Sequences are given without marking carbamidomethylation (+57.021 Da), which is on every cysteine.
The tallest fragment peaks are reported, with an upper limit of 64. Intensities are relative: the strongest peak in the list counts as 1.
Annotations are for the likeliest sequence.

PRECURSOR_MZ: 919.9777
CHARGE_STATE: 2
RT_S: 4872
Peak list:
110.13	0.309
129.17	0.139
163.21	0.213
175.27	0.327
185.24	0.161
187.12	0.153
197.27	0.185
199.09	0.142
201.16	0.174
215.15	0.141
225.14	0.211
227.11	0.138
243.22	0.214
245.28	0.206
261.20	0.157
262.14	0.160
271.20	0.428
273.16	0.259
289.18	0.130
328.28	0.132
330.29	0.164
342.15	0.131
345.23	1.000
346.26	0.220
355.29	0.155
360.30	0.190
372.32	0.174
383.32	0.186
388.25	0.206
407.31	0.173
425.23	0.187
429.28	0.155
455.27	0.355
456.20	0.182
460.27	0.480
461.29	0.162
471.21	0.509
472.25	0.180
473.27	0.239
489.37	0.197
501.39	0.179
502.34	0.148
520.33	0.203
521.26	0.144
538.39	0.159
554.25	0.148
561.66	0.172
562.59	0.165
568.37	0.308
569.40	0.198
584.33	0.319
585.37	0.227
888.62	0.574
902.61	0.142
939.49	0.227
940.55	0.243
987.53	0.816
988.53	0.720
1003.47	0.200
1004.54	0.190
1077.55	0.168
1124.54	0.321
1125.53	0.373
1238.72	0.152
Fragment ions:
345.23  y3+
987.53  y9+
471.21  b4-H2O+
460.27  y4+
271.20  b2-H2O+ or y2-NH3+
175.27  y1+
1124.54  y10+
584.33  b5-H2O+
110.13  immonium H
388.25  b3+
489.37  b4+
360.30  a3+
472.25  b4-H2O+ iso1
261.20  a2+
289.18  b2+
Candidates:
1) [Acetyl]-M[Oxidation]VVTLIHPIAMDDGLR: medium, 65%
2) anything else: very low, 35%
Measured neutral mass: 1837.941 Da

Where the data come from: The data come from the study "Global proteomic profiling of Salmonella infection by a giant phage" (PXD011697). The sample under study is from Salmonella phage SPN3US. Conditions of this sample: material: cells; medium: M9CA medium with glucose. The peptides result from digestion with trypsin. The measurements were made on Orbitrap Fusion Lumos. Fragment masses are of low resolution, good to about 0.5 m/z.